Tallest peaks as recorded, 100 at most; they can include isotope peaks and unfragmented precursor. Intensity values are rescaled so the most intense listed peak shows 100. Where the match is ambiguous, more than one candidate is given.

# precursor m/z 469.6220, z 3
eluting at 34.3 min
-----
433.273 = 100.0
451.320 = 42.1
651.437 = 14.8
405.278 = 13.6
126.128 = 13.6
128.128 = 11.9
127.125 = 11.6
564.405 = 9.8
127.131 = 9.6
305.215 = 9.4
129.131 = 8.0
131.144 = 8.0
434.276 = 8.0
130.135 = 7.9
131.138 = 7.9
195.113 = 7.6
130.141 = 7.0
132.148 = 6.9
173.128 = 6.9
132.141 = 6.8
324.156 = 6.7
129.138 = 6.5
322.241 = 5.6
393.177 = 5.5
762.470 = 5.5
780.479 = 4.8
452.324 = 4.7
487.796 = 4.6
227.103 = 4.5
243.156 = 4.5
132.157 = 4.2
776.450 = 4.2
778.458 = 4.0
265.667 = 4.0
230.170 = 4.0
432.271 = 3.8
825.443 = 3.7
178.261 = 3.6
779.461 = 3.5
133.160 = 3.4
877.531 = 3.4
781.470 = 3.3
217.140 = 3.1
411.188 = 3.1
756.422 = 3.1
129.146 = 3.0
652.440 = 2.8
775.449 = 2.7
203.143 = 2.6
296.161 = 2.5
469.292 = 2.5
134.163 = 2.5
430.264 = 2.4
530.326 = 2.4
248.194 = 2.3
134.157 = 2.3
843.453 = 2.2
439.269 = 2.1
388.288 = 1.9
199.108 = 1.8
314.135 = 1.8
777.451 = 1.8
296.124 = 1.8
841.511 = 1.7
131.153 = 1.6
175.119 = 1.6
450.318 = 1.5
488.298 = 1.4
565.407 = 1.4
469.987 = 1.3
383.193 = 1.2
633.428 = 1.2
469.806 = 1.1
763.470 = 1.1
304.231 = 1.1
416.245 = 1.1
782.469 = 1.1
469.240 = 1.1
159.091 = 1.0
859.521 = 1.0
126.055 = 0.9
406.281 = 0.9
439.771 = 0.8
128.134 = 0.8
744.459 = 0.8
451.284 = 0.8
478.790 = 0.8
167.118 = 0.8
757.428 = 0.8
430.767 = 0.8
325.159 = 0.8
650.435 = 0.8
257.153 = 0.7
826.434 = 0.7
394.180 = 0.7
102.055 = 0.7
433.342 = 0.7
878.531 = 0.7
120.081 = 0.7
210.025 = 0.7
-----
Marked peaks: 433.273 -> b1 | 451.320 -> y1 | 651.437 -> y3 | 405.278 -> a1 | 126.128 -> reporter | 128.128 -> reporter | 127.125 -> reporter | 564.405 -> y2 | 127.131 -> reporter | 305.215 -> tag ion | 129.131 -> reporter | 131.144 -> reporter | 434.276 -> b1 isotope | 130.135 -> reporter | 131.138 -> reporter | 195.113 -> internal-PP | 130.141 -> reporter | 132.148 -> reporter | 132.141 -> reporter | 324.156 -> internal-PPE | 129.138 -> reporter | 762.470 -> y4-H2O | 780.479 -> y4 | 452.324 -> y1 isotope | 487.796 -> y6^2+ | 227.103 -> internal-PE | 825.443 -> b5-H2O | 877.531 -> y5 | 411.188 -> internal-PPES | 756.422 -> b4 | 652.440 -> y3 isotope | 430.264 -> y5-H2O^2+ | 530.326 -> b2 | 134.157 -> reporter | 843.453 -> b5 | 439.269 -> y5^2+ | 199.108 -> internal-PE-CO | 314.135 -> internal-PES | 296.124 -> internal-PES-H2O | 488.298 -> y6^2+ isotope | 565.407 -> y2 isotope | 633.428 -> y3-H2O | 763.470 -> y4-H2O isotope | 859.521 -> y5-H2O | 406.281 -> a1 isotope | 439.771 -> y5^2+ isotope | 128.134 -> reporter | 478.790 -> y6-H2O^2+ | 167.118 -> internal-PP-CO | 757.428 -> b4 isotope | 430.767 -> y5-H2O^2+ isotope | 325.159 -> internal-PPE isotope | 826.434 -> b5-NH3 | 102.055 -> Imm-E | 878.531 -> y5 isotope
What it could be:
1) [TMTpro]-QPPESLK[TMTpro]: almost certain
Chemical formula: C51[13C]14H109N11[15N]4O18; Precursor mass error: +1.1 ppm; Share of listed intensity explained: 78%; Bond coverage: 6 of 6; Precursor neutral mass: 1405.844 Da; Residues whose order the peaks leave open: none

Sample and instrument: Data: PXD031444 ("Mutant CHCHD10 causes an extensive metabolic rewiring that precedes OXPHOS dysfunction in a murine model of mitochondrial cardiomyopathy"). Origin (species): Mus musculus. Sample details: material: heart. The peptides result from digestion with trypsin. Peptides were fragmented with HCD and the spectra were recorded on Orbitrap Fusion Lumos.